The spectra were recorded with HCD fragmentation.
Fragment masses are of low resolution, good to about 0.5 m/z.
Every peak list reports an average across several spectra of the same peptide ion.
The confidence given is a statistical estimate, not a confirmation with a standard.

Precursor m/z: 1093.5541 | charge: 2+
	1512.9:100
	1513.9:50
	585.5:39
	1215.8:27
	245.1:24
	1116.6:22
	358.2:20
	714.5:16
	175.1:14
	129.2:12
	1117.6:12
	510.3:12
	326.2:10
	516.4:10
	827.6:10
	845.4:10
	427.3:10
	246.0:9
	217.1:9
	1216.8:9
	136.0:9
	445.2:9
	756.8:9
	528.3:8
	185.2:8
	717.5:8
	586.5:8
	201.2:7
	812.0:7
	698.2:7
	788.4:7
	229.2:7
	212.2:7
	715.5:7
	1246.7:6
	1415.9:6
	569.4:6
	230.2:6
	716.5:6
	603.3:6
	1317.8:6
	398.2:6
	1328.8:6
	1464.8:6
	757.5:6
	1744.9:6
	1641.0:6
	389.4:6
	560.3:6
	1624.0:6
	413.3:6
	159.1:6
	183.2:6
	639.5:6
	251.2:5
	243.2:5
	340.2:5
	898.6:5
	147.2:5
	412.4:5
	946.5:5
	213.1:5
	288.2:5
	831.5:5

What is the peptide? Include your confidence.
DELSTQPSIVC[Carbamidomethyl]EIEPSLLR
P(correct): 99%
Lower-ranked matches: none close

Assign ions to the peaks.
y1+ = 175.1 | y2+ = 288.2 | y5+ = 585.5 | y6+ = 714.5 | y7+ = 827.6 | y9+ = 1116.6 | y10+ = 1215.8 | y11+ = 1328.8 | y12+ = 1415.9 | y13+ = 1512.9 | y13++ = 756.8 | y14+ = 1641.0 | b2+ = 245.1 | b3+ = 358.2 | b4+ = 445.2 | y14-NH3+ = 1624.0 | y14-H2O++ = 812.0 | b3-H2O+ = 340.2 | b4-H2O+ = 427.3 | b5-H2O+ = 528.3 | a2+ = 217.1 | y5+ 13C = 586.5 | y6+ 13C = 715.5 | y9+ 13C = 1117.6 | y10+ 13C = 1216.8 | y13+ 13C = 1513.9